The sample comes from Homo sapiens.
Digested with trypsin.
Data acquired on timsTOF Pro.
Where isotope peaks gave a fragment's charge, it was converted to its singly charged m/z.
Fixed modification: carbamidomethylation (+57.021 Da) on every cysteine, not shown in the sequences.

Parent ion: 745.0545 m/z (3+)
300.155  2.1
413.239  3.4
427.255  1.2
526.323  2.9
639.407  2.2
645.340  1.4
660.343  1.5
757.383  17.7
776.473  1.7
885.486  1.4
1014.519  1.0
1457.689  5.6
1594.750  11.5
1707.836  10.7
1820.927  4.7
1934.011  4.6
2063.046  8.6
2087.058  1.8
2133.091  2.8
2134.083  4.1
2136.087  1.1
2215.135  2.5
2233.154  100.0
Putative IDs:
- VAELILHGQEEEKPAQDQAK [secure]
Formula: C96H157N27O34 | Calculated monoisotopic mass: 2232.1386 Da | Error: +1.4 ppm | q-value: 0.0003 | Source protein: Protein NOXP20 (FAM114A1, Q8IWE2) | Residues: 465-484 | Species: Homo sapiens | Precursor neutral mass: 2232.142 Da | Residues the ladder does not order: G8-E11, A15-A19
Ions assigned:
prec: 2233.154
y7: 757.383
y14: 1594.750
y15: 1707.836
y18: 2063.046
y13: 1457.689
y16: 1820.927
y17: 1934.011
y19: 2134.083
b4: 413.239
b5: 526.323
b6: 639.407
b3: 300.155
b19: 2087.058
b7: 776.473
y6: 660.343
y17^3: 645.340
y8: 885.486
internal AELI: 427.255
y9: 1014.519